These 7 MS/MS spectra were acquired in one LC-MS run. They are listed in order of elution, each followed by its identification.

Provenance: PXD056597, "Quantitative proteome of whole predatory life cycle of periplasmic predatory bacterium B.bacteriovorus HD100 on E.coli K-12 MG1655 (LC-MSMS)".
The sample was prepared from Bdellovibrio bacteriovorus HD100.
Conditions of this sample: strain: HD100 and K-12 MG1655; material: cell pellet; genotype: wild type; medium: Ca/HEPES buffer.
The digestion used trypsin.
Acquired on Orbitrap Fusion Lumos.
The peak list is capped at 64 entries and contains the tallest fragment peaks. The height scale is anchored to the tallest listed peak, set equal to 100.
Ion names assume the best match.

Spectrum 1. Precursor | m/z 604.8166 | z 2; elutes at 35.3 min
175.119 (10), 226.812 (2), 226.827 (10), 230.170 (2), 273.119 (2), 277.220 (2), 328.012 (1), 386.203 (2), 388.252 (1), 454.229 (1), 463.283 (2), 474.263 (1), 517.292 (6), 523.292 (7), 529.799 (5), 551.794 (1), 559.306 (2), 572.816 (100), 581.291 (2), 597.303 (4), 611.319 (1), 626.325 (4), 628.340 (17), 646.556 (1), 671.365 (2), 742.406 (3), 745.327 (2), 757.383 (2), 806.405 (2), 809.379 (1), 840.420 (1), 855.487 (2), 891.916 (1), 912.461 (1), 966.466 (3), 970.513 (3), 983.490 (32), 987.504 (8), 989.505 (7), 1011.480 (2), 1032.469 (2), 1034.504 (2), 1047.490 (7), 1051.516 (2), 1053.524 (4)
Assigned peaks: y1 +R at 175.12; y4 +ALD at 474.26; y6 +PG at 628.34; y7 +E at 757.38; b2 +(+304.21)-M(+15.99)E at 581.29; b5 +PGA at 806.41; b7 +LD at 1034.50; y2-NH3 at 273.12; y3-NH3 at 386.20; y6-NH3 at 611.32; b2-CH4SO at 517.29; b4-CH4SO at 671.37; b5-CH4SO at 742.41; b6-CH4SO at 855.49; b7-CH4SO at 970.51; parent-CH4SO^2+ at 572.82
Top hit: (+304.21)-M(+15.99)EPGALDR [90%]
Modifications: a TMTpro tag on the N-terminus and oxidation on M1
Monoisotopic mass: 1207.6192 Da
Share of listed intensity explained: 57%
Source protein: DUF4340 domain-containing protein (Bd1026, Q6MP40)
Location: 284-291

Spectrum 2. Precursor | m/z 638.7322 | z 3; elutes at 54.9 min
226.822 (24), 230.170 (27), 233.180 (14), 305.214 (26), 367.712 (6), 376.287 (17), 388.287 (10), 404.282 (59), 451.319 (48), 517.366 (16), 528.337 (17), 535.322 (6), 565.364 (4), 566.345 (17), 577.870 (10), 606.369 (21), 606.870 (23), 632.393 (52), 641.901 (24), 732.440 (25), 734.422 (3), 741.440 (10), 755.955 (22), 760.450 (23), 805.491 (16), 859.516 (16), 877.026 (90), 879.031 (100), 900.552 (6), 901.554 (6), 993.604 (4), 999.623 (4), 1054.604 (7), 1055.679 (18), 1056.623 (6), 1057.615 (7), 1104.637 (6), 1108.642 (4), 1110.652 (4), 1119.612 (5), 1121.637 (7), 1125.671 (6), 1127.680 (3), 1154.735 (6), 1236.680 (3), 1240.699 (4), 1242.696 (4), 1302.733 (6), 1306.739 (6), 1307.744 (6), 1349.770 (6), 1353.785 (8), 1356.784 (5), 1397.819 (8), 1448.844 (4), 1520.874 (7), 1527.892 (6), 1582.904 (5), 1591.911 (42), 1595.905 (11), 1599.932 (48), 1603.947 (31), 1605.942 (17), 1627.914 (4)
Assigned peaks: y1 +K(+304.21) at 451.32; y2 +D at 566.35; y4^2+ +GK(+304.21) at 528.34; y5 +V at 1154.74; y5^2+ at 577.87; y6^2+ +Q at 641.90; y7 +D at 1397.82; y8^2+ +I at 755.96; b1 +(+304.21)-V at 404.28; b2 +I at 517.37; b3 +D at 632.39; b4 +Q at 760.45; b5 +V at 859.52; b8^2+ +GK(+304.21)D at 732.44; a1 at 376.29; whole tag at 305.21
Top hit: (+304.21)-VIDQVGK(+304.21)DK(+304.21) [99%]
Modifications: a TMTpro tag on the N-terminus, a TMTpro tag on K7 and a TMTpro tag on K9
Monoisotopic mass: 1913.1767 Da
Share of listed intensity explained: 36%
Source protein: Transcription termination/antitermination protein NusA (nusA, Q6MMS7)
Location: 12-20

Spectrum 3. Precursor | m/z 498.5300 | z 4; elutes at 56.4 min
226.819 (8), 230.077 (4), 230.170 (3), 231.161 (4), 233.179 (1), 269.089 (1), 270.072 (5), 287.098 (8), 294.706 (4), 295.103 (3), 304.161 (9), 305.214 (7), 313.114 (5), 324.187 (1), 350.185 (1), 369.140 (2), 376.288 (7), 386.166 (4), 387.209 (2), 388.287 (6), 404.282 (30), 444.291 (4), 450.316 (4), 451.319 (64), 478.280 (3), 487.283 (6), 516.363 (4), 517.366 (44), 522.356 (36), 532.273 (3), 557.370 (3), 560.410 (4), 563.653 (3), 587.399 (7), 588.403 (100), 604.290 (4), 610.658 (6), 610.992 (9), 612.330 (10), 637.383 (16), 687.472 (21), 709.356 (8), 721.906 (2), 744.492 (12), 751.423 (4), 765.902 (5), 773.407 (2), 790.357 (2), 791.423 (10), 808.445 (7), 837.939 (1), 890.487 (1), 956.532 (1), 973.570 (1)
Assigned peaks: y2 +ER at 304.16; y4 +VE at 532.27; y6 +EE at 790.36; y9^2+ +FNR at 604.29; y11^2+ +PL at 709.36; y12^2+ +L at 765.90; b1^2+ +(+304.21)-R at 231.16; b9^3+ at 487.28; b2-NH3 at 557.37; b9-NH3^2+ at 721.91; whole tag at 305.21
Top hit: (+304.21)-RLPLFNREEVEER [90%]
Modifications: a TMTpro tag on the N-terminus
Monoisotopic mass: 1990.0921 Da
Share of listed intensity explained: 10%
Source protein: Putative UDP-N-acetylglucosamine-2-epimerase NeuC (neuC, Q6MMF3)
Location: 184-196
Apparently also in the isolation window: (+304.21)-VIAVGNDAK(+304.21) (3+), giving y1 at 451.32; b2 at 517.37; y2 at 522.36; b3 at 588.40; y3 at 637.38; b4 at 687.47; b5 at 744.49; y4 at 751.42; y5 at 808.45; b7 at 973.57

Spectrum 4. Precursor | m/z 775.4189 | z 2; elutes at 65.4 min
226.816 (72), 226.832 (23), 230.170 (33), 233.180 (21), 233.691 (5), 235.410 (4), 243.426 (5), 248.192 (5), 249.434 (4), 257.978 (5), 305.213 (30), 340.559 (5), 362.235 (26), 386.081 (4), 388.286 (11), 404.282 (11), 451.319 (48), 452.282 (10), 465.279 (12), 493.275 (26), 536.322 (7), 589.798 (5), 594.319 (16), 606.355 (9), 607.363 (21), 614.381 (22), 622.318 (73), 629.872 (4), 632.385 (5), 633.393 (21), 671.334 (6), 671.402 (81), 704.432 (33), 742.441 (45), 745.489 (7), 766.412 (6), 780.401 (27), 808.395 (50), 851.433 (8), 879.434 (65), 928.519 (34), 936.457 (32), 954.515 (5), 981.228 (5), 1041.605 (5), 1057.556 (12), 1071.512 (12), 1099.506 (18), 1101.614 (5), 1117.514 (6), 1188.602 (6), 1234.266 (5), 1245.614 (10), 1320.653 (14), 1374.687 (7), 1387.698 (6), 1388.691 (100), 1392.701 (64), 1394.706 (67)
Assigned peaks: y1 +K(+304.21) at 451.32; y2 +Y at 614.38; y3 +G at 671.40; y4 +A at 742.44; y5 +W at 928.52; y6 +E at 1057.56; y7 +M at 1188.60; b1 +(+304.21)-G at 362.24; b2 +M at 493.28; b3 +E at 622.32; b4 +W at 808.40; b5 +A at 879.43; b6 +G at 936.46; a2 at 465.28; a3 at 594.32; a4 at 780.40; a5 at 851.43; parent-H2O^2+ at 766.41; whole tag at 305.21
Top hit: (+304.21)-GMEWAGYK(+304.21) [99%]
Modifications: a TMTpro tag on the N-terminus and a TMTpro tag on K8
Monoisotopic mass: 1548.8256 Da
Share of listed intensity explained: 48%
Source protein: TIGR03545 family protein (Bd2946, Q6MJ40)
Location: 48-55

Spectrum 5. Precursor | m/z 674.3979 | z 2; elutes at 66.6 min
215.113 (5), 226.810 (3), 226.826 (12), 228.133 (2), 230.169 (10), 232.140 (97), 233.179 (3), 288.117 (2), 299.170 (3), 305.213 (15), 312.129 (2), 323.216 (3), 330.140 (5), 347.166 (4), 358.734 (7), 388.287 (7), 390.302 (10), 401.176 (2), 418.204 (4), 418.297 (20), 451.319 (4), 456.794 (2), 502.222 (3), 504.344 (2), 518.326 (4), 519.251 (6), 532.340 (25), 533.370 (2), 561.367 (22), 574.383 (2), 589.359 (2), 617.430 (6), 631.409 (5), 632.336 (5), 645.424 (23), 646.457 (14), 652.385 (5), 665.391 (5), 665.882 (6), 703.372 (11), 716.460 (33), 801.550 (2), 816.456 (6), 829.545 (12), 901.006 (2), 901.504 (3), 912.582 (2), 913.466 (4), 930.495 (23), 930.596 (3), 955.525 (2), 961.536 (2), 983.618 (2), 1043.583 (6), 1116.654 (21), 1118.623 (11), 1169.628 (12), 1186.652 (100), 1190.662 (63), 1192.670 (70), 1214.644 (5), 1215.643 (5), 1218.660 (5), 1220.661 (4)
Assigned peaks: y2 +GR at 232.14; y3 +D at 347.17; y4 +A at 418.20; y5 +T at 519.25; y6 +L at 632.34; y7 +A at 703.37; y8 +I at 816.46; y9 +N at 930.50; b1 +(+304.21)-L at 418.30; b2 +N at 532.34; b3 +I at 645.42; b4 +A at 716.46; b5 +L at 829.55; b6 +T at 930.60; b8 +AD at 1116.65; y2-NH3 at 215.11; y3-NH3 at 330.14; y4-NH3 at 401.18; y5-NH3 at 502.22; y9-NH3 at 913.47; b6-H2O at 912.58; b7-H2O at 983.62; a1 at 390.30; a2 at 504.34; a3 at 617.43; a5 at 801.55; parent-H2O^2+ at 665.39; parent-NH3^2+ at 665.88; internal NI at 228.13; internal TAD at 288.12; internal NIA at 299.17; whole tag at 305.21
Top hit: (+304.21)-LNIALTADGR [99%]
Modifications: a TMTpro tag on the N-terminus
Monoisotopic mass: 1346.7843 Da
Share of listed intensity explained: 48%

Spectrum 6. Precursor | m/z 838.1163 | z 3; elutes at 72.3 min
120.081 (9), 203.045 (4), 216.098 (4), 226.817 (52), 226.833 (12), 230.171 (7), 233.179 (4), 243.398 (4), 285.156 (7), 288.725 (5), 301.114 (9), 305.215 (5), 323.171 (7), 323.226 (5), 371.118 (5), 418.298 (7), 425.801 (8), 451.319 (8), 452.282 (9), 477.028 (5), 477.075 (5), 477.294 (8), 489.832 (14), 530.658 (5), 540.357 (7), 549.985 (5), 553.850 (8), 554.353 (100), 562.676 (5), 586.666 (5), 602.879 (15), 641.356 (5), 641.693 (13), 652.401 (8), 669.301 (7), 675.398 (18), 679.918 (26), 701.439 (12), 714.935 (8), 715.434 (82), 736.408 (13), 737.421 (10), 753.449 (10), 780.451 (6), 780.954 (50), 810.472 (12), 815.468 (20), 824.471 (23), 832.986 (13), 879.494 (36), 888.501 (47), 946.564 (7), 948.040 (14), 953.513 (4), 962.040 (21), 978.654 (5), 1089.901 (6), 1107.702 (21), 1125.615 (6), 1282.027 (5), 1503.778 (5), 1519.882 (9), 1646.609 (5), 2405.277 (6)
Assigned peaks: b1 +(+304.21)-L at 418.30; b2^2+ +K(+304.21) at 425.80; b3 +Q at 978.65; b3^2+ at 489.83; b4 +E at 1107.70; b4^2+ at 554.35; b5^2+ +P at 602.88; b7^2+ +PG at 679.92; b8^2+ +A at 715.43; b9^2+ +M at 780.95; b10^2+ +S at 824.47; b11^2+ +Q at 888.50; b12^2+ +F at 962.04; b10-H2O^2+ at 815.47; b11-H2O^2+ at 879.49; b12-NH3^2+ at 953.51; b17-H2O at 2405.28; internal SQ at 216.10; internal ING at 285.16; internal NGE at 301.11; internal PPGA at 323.17; F immonium at 120.08; whole tag at 305.22
Top hit: (+304.21)-LK(+304.21)QEPPGAMSQFINGESA [99%]
Modifications: a TMTpro tag on the N-terminus and a TMTpro tag on K2
Monoisotopic mass: 2511.3289 Da
Share of listed intensity explained: 59%
Source protein: ABC-type organic solvent resistance transport system ATP-binding protein (Bd3412, Q6MHX2)
Location: 231-248

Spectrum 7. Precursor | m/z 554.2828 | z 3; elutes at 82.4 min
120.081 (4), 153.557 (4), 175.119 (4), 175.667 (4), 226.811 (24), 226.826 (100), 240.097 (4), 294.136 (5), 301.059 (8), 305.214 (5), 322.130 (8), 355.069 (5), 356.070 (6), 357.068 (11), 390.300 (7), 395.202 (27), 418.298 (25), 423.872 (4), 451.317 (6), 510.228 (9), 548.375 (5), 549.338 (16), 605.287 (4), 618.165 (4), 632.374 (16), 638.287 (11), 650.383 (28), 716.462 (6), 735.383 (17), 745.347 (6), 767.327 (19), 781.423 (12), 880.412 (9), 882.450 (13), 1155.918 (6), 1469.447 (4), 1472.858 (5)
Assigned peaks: y1 +R at 175.12; y3 +GY at 395.20; y4 +D at 510.23; y5 +Q at 638.29; y6 +E at 767.33; y7 +L at 880.41; b1 +(+304.21)-L at 418.30; b2 +M at 549.34; b3 +T at 650.38; b4 +M at 781.42; b3-H2O at 632.37; a1 at 390.30; whole tag at 305.21
Top hit: (+304.21)-LMTMLEQDGYR [99%]
Modifications: a TMTpro tag on the N-terminus
Monoisotopic mass: 1659.8285 Da
Share of listed intensity explained: 42%
Source protein: Putative peptidoglycan GlcNAc deacetylase (Bd0468, Q6MQJ8)
Location: 265-275